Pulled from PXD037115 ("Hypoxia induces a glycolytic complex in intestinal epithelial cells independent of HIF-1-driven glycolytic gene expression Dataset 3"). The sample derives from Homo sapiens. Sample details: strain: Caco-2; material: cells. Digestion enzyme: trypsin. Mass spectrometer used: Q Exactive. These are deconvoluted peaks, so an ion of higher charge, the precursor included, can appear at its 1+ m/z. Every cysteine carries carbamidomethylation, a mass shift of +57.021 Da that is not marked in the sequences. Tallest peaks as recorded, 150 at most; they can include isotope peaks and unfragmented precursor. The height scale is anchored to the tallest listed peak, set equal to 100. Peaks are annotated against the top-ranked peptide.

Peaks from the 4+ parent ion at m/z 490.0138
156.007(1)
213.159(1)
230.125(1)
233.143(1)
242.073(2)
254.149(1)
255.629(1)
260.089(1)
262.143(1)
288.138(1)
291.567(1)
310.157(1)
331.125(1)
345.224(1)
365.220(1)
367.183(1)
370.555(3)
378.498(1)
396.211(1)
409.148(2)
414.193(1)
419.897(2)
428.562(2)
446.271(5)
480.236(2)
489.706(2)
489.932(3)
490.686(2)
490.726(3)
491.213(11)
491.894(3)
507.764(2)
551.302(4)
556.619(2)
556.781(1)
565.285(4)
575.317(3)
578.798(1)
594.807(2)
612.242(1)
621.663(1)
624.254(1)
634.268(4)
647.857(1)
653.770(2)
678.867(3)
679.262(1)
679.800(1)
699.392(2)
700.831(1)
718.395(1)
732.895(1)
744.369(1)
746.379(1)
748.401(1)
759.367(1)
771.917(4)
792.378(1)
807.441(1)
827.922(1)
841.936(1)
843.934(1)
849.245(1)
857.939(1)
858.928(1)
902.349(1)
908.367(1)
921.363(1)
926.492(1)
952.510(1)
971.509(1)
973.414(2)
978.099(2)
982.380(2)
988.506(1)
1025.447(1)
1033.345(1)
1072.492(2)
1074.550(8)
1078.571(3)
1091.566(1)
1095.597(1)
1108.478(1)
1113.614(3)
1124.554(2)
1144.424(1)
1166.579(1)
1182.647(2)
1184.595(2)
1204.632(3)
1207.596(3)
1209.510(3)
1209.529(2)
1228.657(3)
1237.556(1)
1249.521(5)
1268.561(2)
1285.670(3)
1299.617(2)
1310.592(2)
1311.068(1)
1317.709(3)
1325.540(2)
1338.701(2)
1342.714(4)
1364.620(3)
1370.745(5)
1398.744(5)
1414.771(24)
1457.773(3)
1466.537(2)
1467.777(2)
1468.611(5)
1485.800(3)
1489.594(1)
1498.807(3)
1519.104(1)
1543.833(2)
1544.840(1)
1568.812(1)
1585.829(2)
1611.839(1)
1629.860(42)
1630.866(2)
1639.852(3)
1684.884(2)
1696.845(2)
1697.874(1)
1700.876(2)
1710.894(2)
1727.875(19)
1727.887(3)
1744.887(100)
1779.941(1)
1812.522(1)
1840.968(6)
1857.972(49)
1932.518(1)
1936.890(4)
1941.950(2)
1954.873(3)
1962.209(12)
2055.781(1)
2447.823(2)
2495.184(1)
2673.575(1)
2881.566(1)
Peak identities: nothing assigned
Peptide: not identified